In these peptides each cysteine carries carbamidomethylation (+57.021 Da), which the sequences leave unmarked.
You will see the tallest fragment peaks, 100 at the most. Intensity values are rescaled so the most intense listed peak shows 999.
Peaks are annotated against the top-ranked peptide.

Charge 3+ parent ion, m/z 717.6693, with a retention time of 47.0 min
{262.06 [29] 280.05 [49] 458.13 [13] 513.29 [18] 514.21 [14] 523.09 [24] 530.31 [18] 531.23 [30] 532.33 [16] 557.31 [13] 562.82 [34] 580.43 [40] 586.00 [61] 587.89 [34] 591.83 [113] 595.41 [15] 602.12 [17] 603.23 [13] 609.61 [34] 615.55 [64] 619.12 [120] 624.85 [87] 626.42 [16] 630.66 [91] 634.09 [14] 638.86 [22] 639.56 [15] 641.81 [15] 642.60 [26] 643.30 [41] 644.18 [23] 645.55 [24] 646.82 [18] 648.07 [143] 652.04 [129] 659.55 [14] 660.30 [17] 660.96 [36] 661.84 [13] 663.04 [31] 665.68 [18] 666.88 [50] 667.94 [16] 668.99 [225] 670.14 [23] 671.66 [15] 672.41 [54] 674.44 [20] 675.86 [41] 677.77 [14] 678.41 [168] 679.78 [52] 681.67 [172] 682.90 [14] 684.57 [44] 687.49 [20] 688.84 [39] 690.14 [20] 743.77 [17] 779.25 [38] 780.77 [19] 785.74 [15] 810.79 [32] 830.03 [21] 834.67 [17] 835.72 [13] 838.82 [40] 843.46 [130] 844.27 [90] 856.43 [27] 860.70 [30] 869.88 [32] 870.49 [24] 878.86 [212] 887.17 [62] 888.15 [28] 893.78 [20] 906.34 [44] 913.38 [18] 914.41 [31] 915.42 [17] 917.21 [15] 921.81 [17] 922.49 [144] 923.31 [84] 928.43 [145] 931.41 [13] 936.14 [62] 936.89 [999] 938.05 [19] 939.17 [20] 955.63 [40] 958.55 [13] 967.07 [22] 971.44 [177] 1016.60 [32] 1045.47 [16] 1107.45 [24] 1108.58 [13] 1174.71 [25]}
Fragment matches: y2 +CT = 280.05; y10 = 1107.45; y11^2 +E = 619.12; b15^2 = 843.46; b16^3 +S = 591.83; b17^2 +V = 936.89; b17^3 = 624.85; y2-H2O = 262.06; y10 isotope = 1108.58
Candidates:
1. DMARKEAIENGNRAESVCT - very high, 99%
Molecular formula: C84H143N29O33S2 | Monoisotopic mass: 2149.9845 Da | Precursor mass error: +0.8 ppm | Matched intensity: 29% | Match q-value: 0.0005 | Species: Schizosaccharomyces pombe | Precursor neutral mass: 2149.986 Da | Order not fixed by the main ion series: D1-I8, N10-E15, C18-T19

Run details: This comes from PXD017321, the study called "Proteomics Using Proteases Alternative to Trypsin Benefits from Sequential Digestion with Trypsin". Organism: Schizosaccharomyces pombe OY26. Recorded for this sample: strain: oy26; material: whole cell lysate; extract: in-gel digest with AspN. Proteins were cut into peptides with Asp-N. The fragmentation method was CID, and the measurements were made on LTQ Orbitrap Elite. Fragment m/z values are accurate only to about 0.5.